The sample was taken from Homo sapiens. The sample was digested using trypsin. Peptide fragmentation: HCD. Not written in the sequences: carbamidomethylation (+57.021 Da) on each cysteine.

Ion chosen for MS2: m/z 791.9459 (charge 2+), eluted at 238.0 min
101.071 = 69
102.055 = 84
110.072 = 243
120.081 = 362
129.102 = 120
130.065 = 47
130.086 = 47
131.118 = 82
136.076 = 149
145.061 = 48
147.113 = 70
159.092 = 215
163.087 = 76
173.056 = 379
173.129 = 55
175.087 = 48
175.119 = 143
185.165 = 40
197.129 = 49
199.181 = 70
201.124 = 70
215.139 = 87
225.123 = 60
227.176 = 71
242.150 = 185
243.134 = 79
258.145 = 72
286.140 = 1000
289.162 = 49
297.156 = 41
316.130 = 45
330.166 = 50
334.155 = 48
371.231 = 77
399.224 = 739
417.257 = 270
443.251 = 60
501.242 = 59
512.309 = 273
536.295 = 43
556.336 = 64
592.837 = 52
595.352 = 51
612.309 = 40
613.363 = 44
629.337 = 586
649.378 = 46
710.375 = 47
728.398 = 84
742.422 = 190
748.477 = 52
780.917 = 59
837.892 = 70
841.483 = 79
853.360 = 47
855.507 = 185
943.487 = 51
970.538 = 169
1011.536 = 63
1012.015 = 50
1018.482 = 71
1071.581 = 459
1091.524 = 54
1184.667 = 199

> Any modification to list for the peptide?
Yes. Present: carbamylation on the N-terminus.

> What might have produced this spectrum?
(+43.01)-ELLITDLLPDNRK - 99%

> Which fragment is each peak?
147.113 y1, 417.257 y3, 629.337 y5, 742.422 y6, 855.507 y7, 970.538 y8, 1071.581 y9, 536.295 y9²⁺, 1184.667 y10, 592.837 y10²⁺, 649.378 y11²⁺, 173.056 b1, 286.140 b2, 399.224 b3, 512.309 b4, 129.102 y1-H2O, 130.086 y1-NH3, 612.309 y5-NH3, 595.352 b5-H2O, 710.375 b6-H2O, 145.061 a1, 258.145 a2, 371.231 a3, 197.129 IT-H2O internal, 199.181 LL-CO internal, 215.139 IT internal, 227.176 LL internal, 330.166 ITD internal, 443.251 LITD internal, 102.055 immonium E

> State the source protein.
CCAAT/enhancer-binding protein zeta (CEBPZ, Q03701), residues 291 to 303.